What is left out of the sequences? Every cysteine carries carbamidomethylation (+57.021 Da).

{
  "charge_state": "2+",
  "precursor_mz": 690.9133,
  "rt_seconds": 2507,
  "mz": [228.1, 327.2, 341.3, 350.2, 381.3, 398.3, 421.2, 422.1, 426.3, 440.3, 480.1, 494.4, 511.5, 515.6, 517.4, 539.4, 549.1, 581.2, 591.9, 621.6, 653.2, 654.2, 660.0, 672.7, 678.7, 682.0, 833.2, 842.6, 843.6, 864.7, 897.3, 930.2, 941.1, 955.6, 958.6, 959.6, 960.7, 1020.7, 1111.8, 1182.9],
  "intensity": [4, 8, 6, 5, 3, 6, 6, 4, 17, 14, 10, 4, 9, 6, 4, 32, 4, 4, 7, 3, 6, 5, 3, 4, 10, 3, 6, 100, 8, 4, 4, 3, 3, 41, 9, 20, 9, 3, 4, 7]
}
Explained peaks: 842.6 = y8 | 955.6 = y9 | 539.4 = b6 | 426.3 = b5 | 511.5 = a6 | 327.2 = b4 | 843.6 = y8 isotope | 591.9 = y12^2 | 1182.9 = y12 | 398.3 = a5 | 1111.8 = y11 | 517.4 = y5 | 864.7 = b9 | 1020.7 = b11 | 682.0 = parent-H2O^2
Assignment: VVAGVIPEVGVSVR (confidence 99%)
Error: -1.2 ppm
Matched intensity: 62%
Bonds covered: 7 of 13
From protein: tRNA pseudouridine synthase A-like protein (Tb10.61.0690, Q387U9)
Protein's organism: Trypanosoma brucei
Order not shown by the fragments: P7-V9, G10-V11, S12-R14

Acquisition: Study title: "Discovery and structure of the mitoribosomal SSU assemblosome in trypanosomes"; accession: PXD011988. Sample: Trypanosoma brucei brucei TREU927. Enzyme used for proteolysis: trypsin. Instrument = LTQ Orbitrap Elite. Expect fragment mass errors of up to 0.5 m/z.